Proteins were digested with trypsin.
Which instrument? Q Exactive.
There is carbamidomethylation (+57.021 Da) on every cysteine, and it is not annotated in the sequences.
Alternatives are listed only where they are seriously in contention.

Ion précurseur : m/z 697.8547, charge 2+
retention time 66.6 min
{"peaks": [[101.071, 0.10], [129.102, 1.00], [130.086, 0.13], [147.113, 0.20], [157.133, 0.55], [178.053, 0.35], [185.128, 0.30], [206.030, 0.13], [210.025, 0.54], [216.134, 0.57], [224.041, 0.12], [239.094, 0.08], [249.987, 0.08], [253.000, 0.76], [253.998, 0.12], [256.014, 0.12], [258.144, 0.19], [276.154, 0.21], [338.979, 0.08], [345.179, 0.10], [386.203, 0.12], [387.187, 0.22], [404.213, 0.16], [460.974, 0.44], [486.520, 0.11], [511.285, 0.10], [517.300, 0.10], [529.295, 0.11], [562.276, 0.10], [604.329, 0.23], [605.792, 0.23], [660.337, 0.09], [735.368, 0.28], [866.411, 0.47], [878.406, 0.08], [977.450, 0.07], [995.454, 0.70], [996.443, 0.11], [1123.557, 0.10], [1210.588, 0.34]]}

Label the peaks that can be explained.
* 147.11 = y1 +K
* 276.15 = y2 +E
* 404.21 = y3 +Q
* 517.30 = y4 +I
* 604.33 = y5 +S
* 735.37 = y6 +M
* 866.41 = y7 +M
* 995.45 = y8 +E
* 1123.56 = y9 +K
* 562.28 = y9++
* 1210.59 = y10 +S
* 605.79 = y10++
* 185.13 = b2 +AL
* 529.30 = b5 +SKE
* 660.34 = b6 +M
* 878.41 = b8 +MS
* 129.10 = y1-H2O
* 130.09 = y1-NH3
* 258.14 = y2-H2O
* 386.20 = y3-H2O
* 387.19 = y3-NH3
* 977.45 = y8-H2O
* 511.29 = b5-H2O
* 157.13 = a2
* 216.13 = internal SK
* 345.18 = internal SKE
* 101.07 = imm. Q

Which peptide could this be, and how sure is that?
ALSKEMMSIQEK
Confidence in the match: confident

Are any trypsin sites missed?
1, namely after K4.

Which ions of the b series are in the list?
b2, b5, b6 and b8.

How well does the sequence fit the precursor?
From the calculated m/z, 697.8545, an error of +0.2 ppm follows.

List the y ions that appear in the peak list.
y1, y2, y3, y4, y5, y6, y7, y8, y9 and y10.